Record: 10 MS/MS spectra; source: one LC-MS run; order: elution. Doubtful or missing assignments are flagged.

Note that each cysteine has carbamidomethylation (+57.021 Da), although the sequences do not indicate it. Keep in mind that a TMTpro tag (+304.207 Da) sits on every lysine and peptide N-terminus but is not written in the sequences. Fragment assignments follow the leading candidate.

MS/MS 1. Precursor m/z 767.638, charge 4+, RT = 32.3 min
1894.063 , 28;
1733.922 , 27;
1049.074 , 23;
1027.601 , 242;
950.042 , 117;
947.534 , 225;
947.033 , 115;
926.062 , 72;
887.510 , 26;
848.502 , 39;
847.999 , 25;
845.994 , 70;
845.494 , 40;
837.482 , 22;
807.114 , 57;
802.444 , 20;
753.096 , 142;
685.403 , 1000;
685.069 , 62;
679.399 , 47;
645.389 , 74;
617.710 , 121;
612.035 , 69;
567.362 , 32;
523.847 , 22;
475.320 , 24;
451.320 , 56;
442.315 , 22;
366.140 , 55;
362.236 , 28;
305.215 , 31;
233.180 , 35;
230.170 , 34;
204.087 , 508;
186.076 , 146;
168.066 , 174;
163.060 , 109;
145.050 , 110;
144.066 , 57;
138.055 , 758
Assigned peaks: 451.320 is y(1), 442.315 is y(2)++, 523.847 is y(3)++, 567.362 is y(4)++, 362.236 is b(1), 475.320 is b(2), 138.055 is oxonium HexNAc fragment, 144.066 is oxonium HexNAc fragment, 168.066 is oxonium HexNAc-2H2O, 186.076 is oxonium HexNAc-H2O, 204.087 is oxonium HexNAc, 366.140 is oxonium HexHexNAc, 617.710 is Y0+++, 685.403 is Y1+++, 753.096 is Y2+++, 807.114 is Y3+++, 926.062 is Y0++, 1027.601 is Y1++, 305.215 is whole tag
Plausible peptides:
#1 GIN(+1216.42)ESYKK (probable)
Modified residues: an N-glycan of composition HexNAc2Hex5 on N3
Formula: C111[13C]21H218N16[15N]6O58
Calculated mass: 3066.5312 Da
Species: Homo sapiens
Precursor neutral mass: 3066.523 Da
Stretches of unproven order: N3-E4

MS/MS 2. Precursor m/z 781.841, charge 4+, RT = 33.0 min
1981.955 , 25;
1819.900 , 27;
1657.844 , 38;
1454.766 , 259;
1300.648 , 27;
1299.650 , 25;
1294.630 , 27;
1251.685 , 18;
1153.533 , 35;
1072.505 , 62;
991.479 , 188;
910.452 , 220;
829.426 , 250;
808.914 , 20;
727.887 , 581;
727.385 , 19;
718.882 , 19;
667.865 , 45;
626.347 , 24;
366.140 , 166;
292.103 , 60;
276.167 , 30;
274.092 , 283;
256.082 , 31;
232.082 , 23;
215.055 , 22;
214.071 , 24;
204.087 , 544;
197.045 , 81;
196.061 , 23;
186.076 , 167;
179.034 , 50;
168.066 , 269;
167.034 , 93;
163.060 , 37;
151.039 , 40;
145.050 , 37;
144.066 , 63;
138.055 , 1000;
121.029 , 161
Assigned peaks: -
Plausible peptides: none found
Precursor neutral mass: 3123.335 Da

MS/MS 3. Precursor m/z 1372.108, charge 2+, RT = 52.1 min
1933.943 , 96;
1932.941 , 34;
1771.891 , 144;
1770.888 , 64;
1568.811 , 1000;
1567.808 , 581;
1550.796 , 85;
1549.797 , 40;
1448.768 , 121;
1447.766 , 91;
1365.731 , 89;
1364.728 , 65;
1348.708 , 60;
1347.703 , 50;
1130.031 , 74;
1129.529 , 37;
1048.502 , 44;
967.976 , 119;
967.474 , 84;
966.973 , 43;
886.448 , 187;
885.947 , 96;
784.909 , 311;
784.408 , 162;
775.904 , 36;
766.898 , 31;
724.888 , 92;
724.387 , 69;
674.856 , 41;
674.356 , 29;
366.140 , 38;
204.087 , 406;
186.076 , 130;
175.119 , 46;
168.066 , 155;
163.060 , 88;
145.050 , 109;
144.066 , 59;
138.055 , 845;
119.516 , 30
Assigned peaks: -
Plausible peptides: unidentified
Precursor neutral mass: 2742.201 Da

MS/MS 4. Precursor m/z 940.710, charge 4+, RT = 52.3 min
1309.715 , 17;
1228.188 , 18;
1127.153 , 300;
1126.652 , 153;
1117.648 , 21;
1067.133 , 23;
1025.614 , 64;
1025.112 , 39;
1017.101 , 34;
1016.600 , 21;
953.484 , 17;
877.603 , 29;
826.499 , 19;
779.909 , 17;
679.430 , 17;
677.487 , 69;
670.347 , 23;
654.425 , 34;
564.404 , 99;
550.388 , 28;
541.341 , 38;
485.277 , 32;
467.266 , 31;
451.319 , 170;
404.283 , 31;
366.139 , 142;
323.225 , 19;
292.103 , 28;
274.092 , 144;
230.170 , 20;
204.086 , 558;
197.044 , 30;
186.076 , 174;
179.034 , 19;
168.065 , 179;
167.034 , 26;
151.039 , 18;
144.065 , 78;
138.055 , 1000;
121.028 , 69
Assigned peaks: 451.319 is y(1), 564.404 is y(2), 677.487 is y(3), 877.603 is y(5), 404.283 is b(1), 541.341 is b(2), 654.425 is b(3), 138.055 is oxonium HexNAc fragment, 144.065 is oxonium HexNAc fragment, 168.065 is oxonium HexNAc-2H2O, 186.076 is oxonium HexNAc-H2O, 204.086 is oxonium HexNAc, 274.092 is oxonium NeuAc-H2O, 292.103 is oxonium NeuAc, 366.139 is oxonium HexHexNAc, 1025.112 is Y0++, 1126.652 is Y1++, 1228.188 is Y2++, 1025.614 is Y0++ M+1, 1127.153 is Y1++ M+1
Plausible peptides:
#1 VHIN(+1710.60)TTSDSILLK (probable)
Modified residues: an N-glycan of composition HexNAc3Hex5NeuAc1 on N4
Formula: C144[13C]14H265N23[15N]4O75
Calculated mass: 3758.8103 Da
Species: Homo sapiens
Precursor neutral mass: 3758.811 Da
Stretches of unproven order: N4-D8, S9-I10

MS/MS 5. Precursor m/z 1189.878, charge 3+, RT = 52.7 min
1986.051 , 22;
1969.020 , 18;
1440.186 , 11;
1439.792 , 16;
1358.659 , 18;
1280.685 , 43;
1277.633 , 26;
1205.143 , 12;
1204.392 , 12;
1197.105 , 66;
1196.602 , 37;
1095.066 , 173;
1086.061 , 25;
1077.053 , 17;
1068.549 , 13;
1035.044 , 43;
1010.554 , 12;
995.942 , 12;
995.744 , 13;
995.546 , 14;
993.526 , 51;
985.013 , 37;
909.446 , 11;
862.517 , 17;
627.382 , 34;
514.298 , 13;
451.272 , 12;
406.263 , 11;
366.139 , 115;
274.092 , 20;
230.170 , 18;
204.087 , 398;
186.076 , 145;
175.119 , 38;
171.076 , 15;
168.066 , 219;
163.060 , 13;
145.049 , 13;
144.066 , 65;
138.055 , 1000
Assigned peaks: 175.119 is y(1), 862.517 is y(7), 1280.685 is y(11), 406.263 is b(1), 138.055 is oxonium HexNAc fragment, 144.066 is oxonium HexNAc fragment, 168.066 is oxonium HexNAc-2H2O, 186.076 is oxonium HexNAc-H2O, 204.087 is oxonium HexNAc, 366.139 is oxonium HexHexNAc, 993.526 is Y0++, 1095.066 is Y1++, 1196.602 is Y2++, 1277.633 is Y3++, 1986.051 is Y0, 1197.105 is Y2++ M+1
Plausible peptides:
#1 TAN(+1581.56)DTSTEAYNLLLR (probable)
Modified residues: an N-glycan of composition HexNAc3Hex6 on N3
Formula: C139[13C]7H240N24[15N]2O75
Calculated mass: 3566.5941 Da
Species: Homo sapiens
Precursor neutral mass: 3566.612 Da
Stretches of unproven order: A2-D4, T5-E8, A9-L14

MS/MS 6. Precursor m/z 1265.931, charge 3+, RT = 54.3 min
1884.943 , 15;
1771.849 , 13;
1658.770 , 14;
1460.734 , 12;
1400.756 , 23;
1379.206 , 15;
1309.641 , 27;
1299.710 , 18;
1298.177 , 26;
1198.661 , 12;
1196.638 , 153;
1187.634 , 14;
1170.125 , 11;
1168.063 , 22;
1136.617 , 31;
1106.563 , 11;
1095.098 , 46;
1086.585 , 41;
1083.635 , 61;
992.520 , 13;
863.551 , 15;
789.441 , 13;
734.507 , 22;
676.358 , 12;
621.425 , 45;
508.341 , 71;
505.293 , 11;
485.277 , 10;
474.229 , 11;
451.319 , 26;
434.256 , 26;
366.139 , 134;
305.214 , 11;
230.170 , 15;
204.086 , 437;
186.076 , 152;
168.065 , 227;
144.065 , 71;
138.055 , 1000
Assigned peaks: 451.319 is y(1), 508.341 is y(2), 621.425 is y(3), 734.507 is y(4), 863.551 is y(5), 1083.635 is y(7), 1198.661 is y(8), 1299.710 is y(9), 1400.756 is y(10), 434.256 is b(1), 505.293 is b(2), 676.358 is b(4), 789.441 is b(5), 1106.563 is b(8), 138.055 is oxonium HexNAc fragment, 144.065 is oxonium HexNAc fragment, 168.065 is oxonium HexNAc-2H2O, 186.076 is oxonium HexNAc-H2O, 204.086 is oxonium HexNAc, 366.139 is oxonium HexHexNAc, 1095.098 is Y0++, 1196.638 is Y1++, 1298.177 is Y2++, 1379.206 is Y3++, 305.214 is whole tag
Plausible peptides:
#1 EAGNITTDGYEILGK with an N-glycan of about 1607 Da, composition not settled (probable)
Precursor neutral mass: 3794.771 Da

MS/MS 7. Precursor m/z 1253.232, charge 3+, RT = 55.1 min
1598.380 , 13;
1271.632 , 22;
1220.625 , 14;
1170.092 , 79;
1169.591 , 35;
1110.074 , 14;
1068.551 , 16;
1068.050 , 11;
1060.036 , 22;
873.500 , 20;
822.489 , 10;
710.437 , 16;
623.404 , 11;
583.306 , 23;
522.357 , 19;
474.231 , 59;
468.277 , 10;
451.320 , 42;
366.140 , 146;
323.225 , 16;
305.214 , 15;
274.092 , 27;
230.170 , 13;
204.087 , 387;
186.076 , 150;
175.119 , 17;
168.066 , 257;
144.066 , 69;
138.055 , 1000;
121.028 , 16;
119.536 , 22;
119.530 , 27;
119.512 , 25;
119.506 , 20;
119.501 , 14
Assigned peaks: 451.320 is y(1), 522.357 is y(2), 623.404 is y(3), 710.437 is y(4), 873.500 is y(5), 468.277 is b(1), 583.306 is b(2), 138.055 is oxonium HexNAc fragment, 144.066 is oxonium HexNAc fragment, 168.066 is oxonium HexNAc-2H2O, 186.076 is oxonium HexNAc-H2O, 204.087 is oxonium HexNAc, 366.140 is oxonium HexHexNAc, 1068.050 is Y0++, 1169.591 is Y1++, 305.214 is whole tag, 1068.551 is Y0++ M+1, 1170.092 is Y1++ M+1
Plausible peptides:
#1 YDFN(+1622.58)SSMLYSTAK (probable)
Modified residues: an N-glycan of composition HexNAc4Hex5 on N4
Formula: C146[13C]14H251N21[15N]4O74S
Calculated mass: 3756.6718 Da
Species: Homo sapiens
Precursor neutral mass: 3756.674 Da
Stretches of unproven order: F3-L8

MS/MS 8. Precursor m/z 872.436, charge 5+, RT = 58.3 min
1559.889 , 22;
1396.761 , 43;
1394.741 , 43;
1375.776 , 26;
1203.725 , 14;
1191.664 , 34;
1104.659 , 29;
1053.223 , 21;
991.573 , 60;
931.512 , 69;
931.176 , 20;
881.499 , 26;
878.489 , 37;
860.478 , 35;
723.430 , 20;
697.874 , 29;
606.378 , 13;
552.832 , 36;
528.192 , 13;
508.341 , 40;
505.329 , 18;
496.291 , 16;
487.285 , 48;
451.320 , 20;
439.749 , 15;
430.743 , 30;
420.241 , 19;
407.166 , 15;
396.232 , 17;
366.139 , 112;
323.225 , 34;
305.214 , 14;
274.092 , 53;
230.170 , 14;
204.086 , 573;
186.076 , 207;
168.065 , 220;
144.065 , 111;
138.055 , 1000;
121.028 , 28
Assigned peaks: -
Plausible peptides: not identified
Precursor neutral mass: 4357.144 Da

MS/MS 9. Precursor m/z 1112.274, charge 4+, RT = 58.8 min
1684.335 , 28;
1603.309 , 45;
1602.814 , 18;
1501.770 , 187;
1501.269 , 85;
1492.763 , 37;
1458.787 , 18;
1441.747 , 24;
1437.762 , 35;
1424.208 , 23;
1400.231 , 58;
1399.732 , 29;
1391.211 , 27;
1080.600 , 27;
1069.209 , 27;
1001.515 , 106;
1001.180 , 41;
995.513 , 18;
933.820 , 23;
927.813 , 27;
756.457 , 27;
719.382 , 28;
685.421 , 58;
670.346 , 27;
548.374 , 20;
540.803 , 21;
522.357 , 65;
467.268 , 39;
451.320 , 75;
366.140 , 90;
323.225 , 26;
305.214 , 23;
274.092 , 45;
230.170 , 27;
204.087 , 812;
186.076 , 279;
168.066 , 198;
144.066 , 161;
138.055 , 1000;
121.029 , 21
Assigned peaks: 451.320 is y(1), 522.357 is y(2), 685.421 is y(3), 756.457 is y(4), 1080.600 is b(6), 540.803 is b(6)++, 1437.762 is b(9), 719.382 is b(9)++, 138.055 is oxonium HexNAc fragment, 144.066 is oxonium HexNAc fragment, 168.066 is oxonium HexNAc-2H2O, 186.076 is oxonium HexNAc-H2O, 204.087 is oxonium HexNAc, 366.140 is oxonium HexHexNAc, 1001.180 is Y1+++, 1399.732 is Y0++, 1501.269 is Y1++, 1602.814 is Y2++, 305.214 is whole tag, 1001.515 is Y1+++ M+1, 1400.231 is Y0++ M+1, 1501.770 is Y1++ M+1, 1603.309 is Y2++ M+1
Plausible peptides:
#1 YELRVDLEDFENNTAYAK, glycosylated (about 1648 Da of glycan, composition uncertain) (probable)
Precursor neutral mass: 4445.067 Da

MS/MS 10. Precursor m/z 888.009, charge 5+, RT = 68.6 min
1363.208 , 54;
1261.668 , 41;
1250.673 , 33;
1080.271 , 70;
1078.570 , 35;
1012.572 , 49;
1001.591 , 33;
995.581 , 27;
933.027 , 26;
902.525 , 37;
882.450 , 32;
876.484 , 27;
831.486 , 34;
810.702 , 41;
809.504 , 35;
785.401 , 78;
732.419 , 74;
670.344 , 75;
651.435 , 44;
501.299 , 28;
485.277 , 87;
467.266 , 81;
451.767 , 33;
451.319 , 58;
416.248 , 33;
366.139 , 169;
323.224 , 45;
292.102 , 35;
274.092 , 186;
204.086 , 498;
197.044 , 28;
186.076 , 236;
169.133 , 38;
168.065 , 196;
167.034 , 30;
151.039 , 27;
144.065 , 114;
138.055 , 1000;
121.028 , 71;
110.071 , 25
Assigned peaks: 451.319 is y(1), 651.435 is y(3), 809.504 is y(5), 995.581 is y(6), 882.450 is b(5), 1078.570 is b(7), 138.055 is oxonium HexNAc fragment, 144.065 is oxonium HexNAc fragment, 168.065 is oxonium HexNAc-2H2O, 186.076 is oxonium HexNAc-H2O, 204.086 is oxonium HexNAc, 274.092 is oxonium NeuAc-H2O, 292.102 is oxonium NeuAc, 366.139 is oxonium HexHexNAc, 1261.668 is Y0++, 1363.208 is Y1++
Plausible peptides:
#1 FEVDSPVYN(+1913.68)ATWSASLK (probable)
Modified residues: an N-glycan of composition HexNAc4Hex5NeuAc1 on N9
Formula: C177[13C]14H297N27[15N]4O87
Calculated mass: 4435.0120 Da
Species: Homo sapiens
Precursor neutral mass: 4435.009 Da
Stretches of unproven order: F1-S5, P6-V7, Y8-T11, S13-A14, S15-L16

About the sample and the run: The sample was sourced from Homo sapiens. Sample conditions: material: aortic valve leaflet; extract: guanidine HCl extract, glycopeptide enriched (HILIC-Z); multiplexed groups: control valve, noncalcified and calcified regions of diseased valve, pooled reference. The digestion used trypsin. The spectra come from Orbitrap Ascend, and fragmentation was by HCD.